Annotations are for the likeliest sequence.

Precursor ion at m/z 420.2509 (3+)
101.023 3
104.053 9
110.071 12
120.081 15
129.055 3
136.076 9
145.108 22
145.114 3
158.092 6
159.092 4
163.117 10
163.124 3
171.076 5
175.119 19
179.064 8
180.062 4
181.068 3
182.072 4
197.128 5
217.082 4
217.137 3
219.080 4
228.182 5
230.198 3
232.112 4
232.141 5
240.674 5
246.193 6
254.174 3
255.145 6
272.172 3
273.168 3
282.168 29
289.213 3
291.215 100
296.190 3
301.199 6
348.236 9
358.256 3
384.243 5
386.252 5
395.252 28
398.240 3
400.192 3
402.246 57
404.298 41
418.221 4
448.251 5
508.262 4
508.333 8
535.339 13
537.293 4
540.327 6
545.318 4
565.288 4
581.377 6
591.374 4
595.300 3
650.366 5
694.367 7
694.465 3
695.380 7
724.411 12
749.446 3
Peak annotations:
y1 291.215
y2 404.298
y3 535.339
y4 650.366
b1 282.168
b2 395.252
b3 508.333
b5 724.411
b4-H2O 591.374
b4-H2O++ 296.190
a1 254.174
int(TD) 217.082
imm M 104.053
imm H 110.071
cleaved tag 145.108
Peptide matches: {"(itraq4)-HILTDMLK(itraq4)": "99%"}
Mass error: -4.0 ppm
Matched intensity: 49%
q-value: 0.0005
Organism: Mus musculus

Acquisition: This one is from Mus musculus. Sample conditions: material: sperm; itraq mix: Cmtm4 knockout and wild type. Proteins were digested with trypsin. The peptides were measured on Q Exactive.